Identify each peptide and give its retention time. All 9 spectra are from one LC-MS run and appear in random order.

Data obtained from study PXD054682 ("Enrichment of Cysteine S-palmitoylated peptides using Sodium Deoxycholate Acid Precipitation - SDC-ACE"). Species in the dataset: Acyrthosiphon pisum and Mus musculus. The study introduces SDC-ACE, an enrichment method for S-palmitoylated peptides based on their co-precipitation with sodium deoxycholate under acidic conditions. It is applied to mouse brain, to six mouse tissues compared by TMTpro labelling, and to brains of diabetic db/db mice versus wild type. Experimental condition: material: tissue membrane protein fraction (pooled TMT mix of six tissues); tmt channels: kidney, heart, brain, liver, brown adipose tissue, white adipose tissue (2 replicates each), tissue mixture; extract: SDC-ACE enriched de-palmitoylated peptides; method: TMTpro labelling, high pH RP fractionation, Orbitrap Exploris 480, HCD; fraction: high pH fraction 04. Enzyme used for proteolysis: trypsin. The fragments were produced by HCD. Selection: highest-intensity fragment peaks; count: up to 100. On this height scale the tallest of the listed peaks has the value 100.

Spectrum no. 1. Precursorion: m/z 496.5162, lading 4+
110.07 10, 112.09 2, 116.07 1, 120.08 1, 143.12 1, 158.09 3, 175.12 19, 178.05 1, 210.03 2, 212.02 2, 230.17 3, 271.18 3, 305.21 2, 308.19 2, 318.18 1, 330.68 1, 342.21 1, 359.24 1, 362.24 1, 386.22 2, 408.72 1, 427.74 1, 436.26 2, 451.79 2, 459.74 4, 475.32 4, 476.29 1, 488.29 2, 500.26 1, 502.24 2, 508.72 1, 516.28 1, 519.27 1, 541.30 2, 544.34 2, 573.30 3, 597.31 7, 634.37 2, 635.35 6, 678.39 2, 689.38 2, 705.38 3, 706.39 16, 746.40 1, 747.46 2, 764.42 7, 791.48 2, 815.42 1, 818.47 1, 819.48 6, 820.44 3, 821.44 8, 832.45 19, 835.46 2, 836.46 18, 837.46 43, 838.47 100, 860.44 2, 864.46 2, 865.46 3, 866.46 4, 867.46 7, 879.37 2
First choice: (tmtpro)-LTN(deam)HM(ox)INLQPSHTR
Reliability: fairly high
Explained peaks:
175.12: y1
110.07: imm. H
597.31: y5
459.74: b5++
820.44: y7-H2O
158.09: y1-NH3
573.30: b7++
386.22: b4++
634.37: b3
305.21: tag ion
112.09: imm. R-NH3
500.26: y4
516.28: b6++
Eluted at 51.8 min

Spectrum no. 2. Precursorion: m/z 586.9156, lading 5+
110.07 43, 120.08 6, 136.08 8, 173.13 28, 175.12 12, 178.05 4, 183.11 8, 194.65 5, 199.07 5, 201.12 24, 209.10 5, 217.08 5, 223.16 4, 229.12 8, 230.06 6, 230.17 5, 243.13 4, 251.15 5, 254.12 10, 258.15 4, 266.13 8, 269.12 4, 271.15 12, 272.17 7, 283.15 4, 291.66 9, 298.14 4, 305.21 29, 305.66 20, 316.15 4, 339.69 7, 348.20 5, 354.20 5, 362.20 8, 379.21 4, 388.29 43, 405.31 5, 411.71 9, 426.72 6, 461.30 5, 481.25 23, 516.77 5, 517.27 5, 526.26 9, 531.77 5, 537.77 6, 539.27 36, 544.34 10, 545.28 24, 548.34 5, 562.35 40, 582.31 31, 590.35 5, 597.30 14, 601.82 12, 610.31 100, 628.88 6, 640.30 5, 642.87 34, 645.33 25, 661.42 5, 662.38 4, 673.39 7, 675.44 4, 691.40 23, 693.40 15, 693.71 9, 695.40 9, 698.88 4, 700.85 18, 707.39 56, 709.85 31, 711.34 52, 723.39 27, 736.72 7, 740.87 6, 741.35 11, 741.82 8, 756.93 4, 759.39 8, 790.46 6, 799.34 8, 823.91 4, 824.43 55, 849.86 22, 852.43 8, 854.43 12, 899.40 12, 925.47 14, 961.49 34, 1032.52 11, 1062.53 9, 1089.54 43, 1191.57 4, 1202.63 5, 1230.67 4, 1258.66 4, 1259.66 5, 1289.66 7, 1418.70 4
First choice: NRPGNALEK(tmtpro)EVESIGAHLNAYSTR
Reliability: high
Explained peaks:
610.31: b6
707.39: b10++
824.43: y7
711.34: y6
1089.54: y10
110.07: imm. H
562.35: internal EK(tmtpro)
539.27: b5
642.87: b9++
961.49: y8
582.31: a6
709.85: y13++
305.21: tag ion
173.13: internal SI-CO
723.39: b7
645.33: y12++
201.12: internal SI
545.28: y10++
691.40: internal EK(tmtpro)E
481.25: y8++
305.66: b6++
700.85: y13-H2O++
597.30: y5
175.12: y1
271.15: b2
601.82: y11++
1032.52: y9
544.34: internal EK(tmtpro)-H2O
254.12: b2-NH3
695.40: a7
526.26: y4
693.71: y16+++
136.08: imm. Y
229.12: internal EV
183.11: internal SI-H2O
759.39: y14++
266.13: internal GAH
362.20: b7++
852.43: b8
736.72: y17+++
673.39: internal EK(tmtpro)E-H2O
1289.66: y12
426.72: b8++
790.46: internal EK(tmtpro)EV
217.08: internal ES
251.15: internal HL
517.27: y9++ M+1
1202.63: y11
209.10: internal AH
661.42: internal K(tmtpro)EV
199.07: internal ES-H2O
516.77: y9++
243.13: internal LE
756.93: b11++
379.21: internal IGAH
316.15: internal VES
223.16: internal HL-CO
298.14: internal VES-H2O
269.12: internal PGN
258.15: internal SIG
823.91: y15++
675.44: internal LEK(tmtpro)
1418.70: y13
698.88: b10-NH3++
Eluted at 76.4 min

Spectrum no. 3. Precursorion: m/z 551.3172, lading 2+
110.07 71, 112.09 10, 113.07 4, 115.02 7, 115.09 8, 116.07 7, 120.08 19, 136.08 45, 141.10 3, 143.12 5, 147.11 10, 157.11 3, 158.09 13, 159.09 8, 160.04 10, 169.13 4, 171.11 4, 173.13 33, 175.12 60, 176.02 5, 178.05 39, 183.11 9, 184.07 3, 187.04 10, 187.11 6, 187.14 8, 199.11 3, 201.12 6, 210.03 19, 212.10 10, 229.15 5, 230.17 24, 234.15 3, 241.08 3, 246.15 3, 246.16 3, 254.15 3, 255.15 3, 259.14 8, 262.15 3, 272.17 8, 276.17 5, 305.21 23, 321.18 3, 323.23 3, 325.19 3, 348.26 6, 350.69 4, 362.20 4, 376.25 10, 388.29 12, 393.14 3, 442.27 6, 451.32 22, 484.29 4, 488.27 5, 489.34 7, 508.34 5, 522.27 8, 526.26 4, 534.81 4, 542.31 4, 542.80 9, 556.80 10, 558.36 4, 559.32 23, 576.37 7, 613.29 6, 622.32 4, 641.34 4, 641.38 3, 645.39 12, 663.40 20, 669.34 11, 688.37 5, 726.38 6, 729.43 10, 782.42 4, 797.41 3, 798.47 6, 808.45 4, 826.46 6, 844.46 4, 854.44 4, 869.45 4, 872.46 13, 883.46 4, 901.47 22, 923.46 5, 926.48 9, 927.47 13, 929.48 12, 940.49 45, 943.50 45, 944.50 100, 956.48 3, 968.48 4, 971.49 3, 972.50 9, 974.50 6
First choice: (tmtpro)-ALSSYTR
Reliability: high
Explained peaks:
175.12: y1
136.08: imm. Y
305.21: tag ion
663.40: b4
158.09: y1-NH3
645.39: b4-H2O
376.25: b1
112.09: imm. R-NH3
542.80: precursor-NH3++
259.14: y2-NH3
489.34: b2
576.37: b3
826.46: b5
726.38: y6
348.26: a1
613.29: y5
798.47: a5
276.17: y2
542.31: precursor-H2O++
558.36: b3-H2O
526.26: y4
808.45: b5-H2O
157.11: y1-H2O
Eluted at 47.9 min

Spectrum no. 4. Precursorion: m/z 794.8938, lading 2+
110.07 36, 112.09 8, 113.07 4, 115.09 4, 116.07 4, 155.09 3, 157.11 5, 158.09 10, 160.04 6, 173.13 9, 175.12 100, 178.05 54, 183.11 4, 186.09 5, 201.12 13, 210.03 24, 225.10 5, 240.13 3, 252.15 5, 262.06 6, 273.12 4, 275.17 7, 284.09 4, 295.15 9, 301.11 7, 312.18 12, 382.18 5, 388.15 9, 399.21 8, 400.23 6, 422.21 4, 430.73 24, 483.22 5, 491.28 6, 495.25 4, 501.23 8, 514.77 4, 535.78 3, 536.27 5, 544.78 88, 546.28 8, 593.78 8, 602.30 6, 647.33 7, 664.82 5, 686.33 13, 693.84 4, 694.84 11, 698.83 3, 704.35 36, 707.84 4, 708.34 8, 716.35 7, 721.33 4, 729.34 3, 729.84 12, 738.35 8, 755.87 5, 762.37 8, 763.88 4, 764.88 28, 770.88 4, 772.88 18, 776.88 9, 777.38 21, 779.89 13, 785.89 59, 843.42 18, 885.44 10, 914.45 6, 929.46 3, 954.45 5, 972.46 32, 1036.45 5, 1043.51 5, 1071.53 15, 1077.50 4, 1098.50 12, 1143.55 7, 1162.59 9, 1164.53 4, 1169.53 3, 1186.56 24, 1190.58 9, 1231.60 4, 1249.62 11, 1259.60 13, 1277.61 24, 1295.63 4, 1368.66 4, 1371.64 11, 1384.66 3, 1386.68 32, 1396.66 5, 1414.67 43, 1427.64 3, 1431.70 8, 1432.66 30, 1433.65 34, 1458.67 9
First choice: LSGQDVERGTFSHR
Reliability: high
Explained peaks:
175.12: y1
544.78: y9++
785.89: precursor-H2O++
1414.67: b13
110.07: imm. H
704.35: y6
1386.68: a13
972.46: y8-NH3
430.73: y7++
1277.61: b12
1186.56: y10-NH3
843.42: y7-NH3
1071.53: y9-NH3
201.12: b2
1259.60: b12-H2O
312.18: y2
729.84: y13-NH3++
1371.64: y12-NH3
1249.62: a12
694.84: y12++
158.09: y1-NH3
885.44: b8
1190.58: b11
1162.59: a11
1458.67: y13-NH3
388.15: internal SGQD
173.13: a2
295.15: y2-NH3
593.78: y10-NH3++
738.35: y13++
112.09: imm. R-NH3
546.28: y4
501.23: b5
399.21: y3
301.11: internal GQD
647.33: y5
602.30: y10++
186.09: internal GQ
1396.66: b13-H2O
225.10: internal SH
157.11: y1-H2O
536.27: y9-NH3++
1043.51: b10
483.22: b5-H2O
382.18: y3-NH3
495.25: y8++
273.12: internal SGQ
707.84: b13++
183.11: b2-H2O
422.21: y7-NH3++
698.83: b13-H2O++
535.78: y9-H2O++
729.34: b7
240.13: b3-H2O
Eluted at 35.9 min

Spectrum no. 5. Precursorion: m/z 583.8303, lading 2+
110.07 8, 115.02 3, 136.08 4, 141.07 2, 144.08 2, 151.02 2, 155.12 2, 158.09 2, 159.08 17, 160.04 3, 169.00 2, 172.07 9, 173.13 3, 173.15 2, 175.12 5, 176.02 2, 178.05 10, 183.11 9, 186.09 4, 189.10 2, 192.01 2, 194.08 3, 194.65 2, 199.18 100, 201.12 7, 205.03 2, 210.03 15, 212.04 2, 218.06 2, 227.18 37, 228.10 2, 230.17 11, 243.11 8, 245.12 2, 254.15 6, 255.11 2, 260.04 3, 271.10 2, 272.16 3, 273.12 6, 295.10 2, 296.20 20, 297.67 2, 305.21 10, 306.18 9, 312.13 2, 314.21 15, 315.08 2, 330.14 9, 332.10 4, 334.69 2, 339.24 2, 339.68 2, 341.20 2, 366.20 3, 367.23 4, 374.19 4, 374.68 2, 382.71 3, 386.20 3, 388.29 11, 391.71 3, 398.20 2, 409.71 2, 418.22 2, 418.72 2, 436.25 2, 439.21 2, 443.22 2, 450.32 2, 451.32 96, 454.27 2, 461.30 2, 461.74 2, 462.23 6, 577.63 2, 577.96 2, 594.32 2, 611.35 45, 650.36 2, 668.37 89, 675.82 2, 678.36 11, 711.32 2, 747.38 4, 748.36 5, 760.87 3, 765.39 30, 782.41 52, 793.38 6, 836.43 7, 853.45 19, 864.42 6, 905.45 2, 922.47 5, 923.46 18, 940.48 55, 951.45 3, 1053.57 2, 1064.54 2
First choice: IISANGC(cam)K(tmtpro)
Reliability: high
Explained peaks:
199.18: a2
451.32: y1
668.37: y3
940.48: y6
782.41: y4
611.35: y2
227.18: b2
765.39: y4-NH3
296.20: b3-H2O
853.45: y5
923.46: y6-NH3
159.08: internal SA
314.21: b3
305.21: tag ion
172.07: internal NG
183.11: internal IS-H2O
330.14: internal SANG
243.11: internal ANG
201.12: internal IS
836.43: y5-NH3
273.12: internal SAN
254.15: internal ISA-H2O
462.23: y6-NH3++
922.47: y6-H2O
186.09: internal AN
367.23: b4-H2O
332.10: internal NGC(cam)
173.13: internal IS-CO
391.71: y4++
386.20: internal ISAN
272.16: internal ISA
218.06: internal GC(cam)
594.32: y2-NH3
461.74: y6-H2O++
158.09: internal AN-CO
418.72: y5-NH3++
144.08: internal NG-CO
1053.57: y7
650.36: y3-H2O
255.11: internal SAN-H2O
141.07: internal SA-H2O
Eluted at 38.5 min

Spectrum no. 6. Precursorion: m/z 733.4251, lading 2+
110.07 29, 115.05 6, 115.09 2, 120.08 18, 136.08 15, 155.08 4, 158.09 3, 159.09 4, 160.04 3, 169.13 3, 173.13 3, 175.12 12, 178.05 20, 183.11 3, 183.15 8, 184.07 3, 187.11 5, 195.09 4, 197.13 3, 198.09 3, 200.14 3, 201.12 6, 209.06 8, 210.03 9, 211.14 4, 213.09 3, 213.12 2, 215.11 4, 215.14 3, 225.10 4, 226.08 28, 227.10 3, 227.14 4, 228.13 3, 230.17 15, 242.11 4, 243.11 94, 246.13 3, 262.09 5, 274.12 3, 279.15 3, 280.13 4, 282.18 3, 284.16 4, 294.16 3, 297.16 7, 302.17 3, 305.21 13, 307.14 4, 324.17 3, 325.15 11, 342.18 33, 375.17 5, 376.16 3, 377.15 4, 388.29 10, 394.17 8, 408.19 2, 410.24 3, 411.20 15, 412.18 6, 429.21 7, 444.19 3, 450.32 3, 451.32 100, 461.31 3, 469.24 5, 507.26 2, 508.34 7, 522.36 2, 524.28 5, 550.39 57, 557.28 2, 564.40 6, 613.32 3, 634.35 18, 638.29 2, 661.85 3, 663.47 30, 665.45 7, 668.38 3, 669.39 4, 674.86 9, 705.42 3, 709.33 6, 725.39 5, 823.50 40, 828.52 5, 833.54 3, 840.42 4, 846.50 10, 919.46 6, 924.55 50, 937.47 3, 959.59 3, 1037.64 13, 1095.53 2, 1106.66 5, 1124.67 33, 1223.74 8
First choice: NQVSLTC(cam)LVK(tmtpro)
Reliability: high
Explained peaks:
451.32: y1
243.11: b2
550.39: y2
924.55: y5
823.50: y4
342.18: b3
1124.67: y7
663.47: y3
226.08: b2-NH3
411.20: b4-H2O
305.21: tag ion
1037.64: y6
325.15: b3-NH3
1223.74: y8
429.21: b4
201.12: internal SL
412.18: b4-NH3
375.17: internal LTC(cam)
187.11: internal VS
524.28: b5-H2O
1106.66: y7-H2O
262.09: internal TC(cam)
284.16: internal SLT-H2O
215.11: a2
225.10: b2-H2O
215.14: internal LT
173.13: internal SL-CO
324.17: b3-H2O
274.12: internal C(cam)L
302.17: internal SLT
183.11: internal SL-H2O
200.14: internal QV-CO
228.13: internal QV
197.13: internal LT-H2O
246.13: internal C(cam)L-CO
Eluted at 70.4 min

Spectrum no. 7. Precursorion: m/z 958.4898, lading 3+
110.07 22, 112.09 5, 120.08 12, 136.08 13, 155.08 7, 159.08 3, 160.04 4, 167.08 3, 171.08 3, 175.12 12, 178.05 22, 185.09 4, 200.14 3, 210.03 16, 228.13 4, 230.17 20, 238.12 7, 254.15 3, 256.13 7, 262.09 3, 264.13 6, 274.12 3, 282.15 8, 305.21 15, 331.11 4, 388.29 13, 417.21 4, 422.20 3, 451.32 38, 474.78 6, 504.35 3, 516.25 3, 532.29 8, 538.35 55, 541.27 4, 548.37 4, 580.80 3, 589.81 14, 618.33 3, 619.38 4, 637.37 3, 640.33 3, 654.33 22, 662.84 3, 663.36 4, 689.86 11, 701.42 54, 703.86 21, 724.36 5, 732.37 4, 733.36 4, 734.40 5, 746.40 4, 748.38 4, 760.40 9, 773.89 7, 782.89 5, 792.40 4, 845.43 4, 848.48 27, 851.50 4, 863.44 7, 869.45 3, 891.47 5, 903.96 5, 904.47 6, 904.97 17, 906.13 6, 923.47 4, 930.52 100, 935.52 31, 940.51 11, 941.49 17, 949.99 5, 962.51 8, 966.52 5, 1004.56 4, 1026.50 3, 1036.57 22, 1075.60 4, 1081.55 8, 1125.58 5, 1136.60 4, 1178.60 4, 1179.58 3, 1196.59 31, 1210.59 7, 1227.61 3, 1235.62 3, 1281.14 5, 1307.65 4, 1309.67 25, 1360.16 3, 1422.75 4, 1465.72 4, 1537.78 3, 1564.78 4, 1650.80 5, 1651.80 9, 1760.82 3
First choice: TGPPSYAK(tmtpro)DDEVIC(cam)TSFYSK(tmtpro)
Reliability: high
Explained peaks:
538.35: y2
701.42: y3
451.32: y1
1196.59: y7
935.52: y5
848.48: y4
1309.67: y8
1036.57: y6
305.21: tag ion
136.08: imm. Y
120.08: imm. F
282.15: internal PPS
238.12: b3-H2O
155.08: internal GP
256.13: b3
773.89: b12-H2O++
264.13: internal PPS-H2O
782.89: b12++
966.52: internal PSYAK(tmtpro)D
734.40: internal AK(tmtpro)DD
724.36: b11-H2O++
185.09: internal PS
228.13: a3
1564.78: b12
792.40: internal K(tmtpro)DDE
619.38: internal AK(tmtpro)D
851.50: internal PSYAK(tmtpro)
663.36: internal K(tmtpro)DD
1465.72: b11
733.36: b11++
504.35: internal AK(tmtpro)
159.08: b2
274.12: internal IC(cam)
516.25: internal PPSYA
167.08: internal PS-H2O
1537.78: y10
422.20: b5-H2O
262.09: internal C(cam)T
Eluted at 71.8 min

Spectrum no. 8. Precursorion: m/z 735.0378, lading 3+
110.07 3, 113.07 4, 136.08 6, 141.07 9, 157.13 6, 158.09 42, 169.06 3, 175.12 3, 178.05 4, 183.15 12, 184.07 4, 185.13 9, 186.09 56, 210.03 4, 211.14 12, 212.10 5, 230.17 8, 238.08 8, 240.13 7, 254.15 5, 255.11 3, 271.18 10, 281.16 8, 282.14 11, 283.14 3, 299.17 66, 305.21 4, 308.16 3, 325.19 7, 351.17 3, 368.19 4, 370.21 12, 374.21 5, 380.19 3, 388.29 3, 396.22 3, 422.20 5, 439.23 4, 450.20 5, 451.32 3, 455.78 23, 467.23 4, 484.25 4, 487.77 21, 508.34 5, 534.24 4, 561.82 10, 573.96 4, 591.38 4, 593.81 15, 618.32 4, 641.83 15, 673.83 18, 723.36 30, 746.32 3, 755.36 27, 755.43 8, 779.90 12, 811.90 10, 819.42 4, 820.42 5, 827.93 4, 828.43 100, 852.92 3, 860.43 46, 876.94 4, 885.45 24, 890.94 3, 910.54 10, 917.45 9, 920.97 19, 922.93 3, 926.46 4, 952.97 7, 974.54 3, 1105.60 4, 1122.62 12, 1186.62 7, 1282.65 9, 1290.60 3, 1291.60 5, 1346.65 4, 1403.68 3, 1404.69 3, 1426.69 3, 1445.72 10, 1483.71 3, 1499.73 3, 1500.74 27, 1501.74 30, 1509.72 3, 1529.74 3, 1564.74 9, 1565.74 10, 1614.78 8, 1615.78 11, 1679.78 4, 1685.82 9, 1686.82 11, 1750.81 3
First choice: NALANPLYC(cam)PDYRM(ox)GK(tmtpro)
Reliability: high
Explained peaks:
828.43: y11-CH4SO++
299.17: b3
186.09: b2
860.43: y11++
158.09: a2
723.36: y9-CH4SO++
755.36: y9++
885.45: y12-CH4SO++
455.78: y5-CH4SO++
487.77: y5++
920.97: y13-CH4SO++
673.83: y8++
641.83: y8-CH4SO++
593.81: y7++
779.90: y10-CH4SO++
1122.62: y7-CH4SO
370.21: b4
282.14: b3-NH3
910.54: y5-CH4SO
271.18: a3
1445.72: y9-CH4SO
561.82: y7-CH4SO++
811.90: y10++
917.45: y12++
1282.65: y8-CH4SO
281.16: b3-H2O
952.97: y13++
325.19: internal NPL
1186.62: y7
136.08: imm. Y
374.21: internal PLY
508.34: y2
534.24: internal PLYC(cam)
467.23: b5-NH3
1346.65: y8
591.38: y3-CH4SO
305.21: tag ion
484.25: b5
974.54: y5
451.32: y1
1509.72: y9
746.32: internal PLYC(cam)PD
283.14: internal ANP
396.22: internal LANP
169.06: b2-NH3
Eluted at 61.2 min

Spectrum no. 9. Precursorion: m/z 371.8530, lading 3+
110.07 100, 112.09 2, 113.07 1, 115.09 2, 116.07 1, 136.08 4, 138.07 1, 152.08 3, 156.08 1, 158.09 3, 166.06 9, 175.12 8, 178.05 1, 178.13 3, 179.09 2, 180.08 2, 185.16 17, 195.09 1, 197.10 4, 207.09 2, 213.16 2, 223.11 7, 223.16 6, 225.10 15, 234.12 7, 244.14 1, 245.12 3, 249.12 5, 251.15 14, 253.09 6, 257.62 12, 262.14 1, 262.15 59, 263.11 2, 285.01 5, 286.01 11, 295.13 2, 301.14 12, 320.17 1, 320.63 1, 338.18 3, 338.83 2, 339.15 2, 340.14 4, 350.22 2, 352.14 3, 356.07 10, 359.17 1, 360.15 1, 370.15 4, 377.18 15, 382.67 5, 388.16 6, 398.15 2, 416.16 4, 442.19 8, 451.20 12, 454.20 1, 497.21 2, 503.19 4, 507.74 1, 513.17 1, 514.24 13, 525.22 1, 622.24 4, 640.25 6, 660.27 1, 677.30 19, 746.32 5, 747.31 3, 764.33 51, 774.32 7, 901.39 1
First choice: VLHSYHDSR
Reliability: high
Explained peaks:
110.07: imm. H
262.15: y2
764.33: y6
677.30: y5
185.16: a2
377.18: y3
225.10: internal HS
251.15: internal LH
514.24: y4
451.20: y7++
301.14: y7+++
257.62: y4++
175.12: y1
442.19: y7-H2O++
388.16: internal HSY
223.16: internal LH-CO
253.09: internal HD
382.67: y6++
746.32: y6-H2O
503.19: internal SYHD
370.15: internal HSY-H2O
197.10: internal HS-CO
136.08: imm. Y
416.16: internal YHD
158.09: y1-NH3
338.18: internal LHS
747.31: y6-NH3
245.12: y2-NH3
207.09: internal HS-H2O
497.21: y4-NH3
338.83: y8+++
112.09: imm. R-NH3
350.22: b3
213.16: b2
339.15: y5++
320.17: internal LHS-H2O
901.39: y7
660.27: y5-NH3
244.14: y2-H2O
507.74: y8++
360.15: y3-NH3
359.17: y3-H2O
525.22: internal HSYH
Eluted at 13.9 min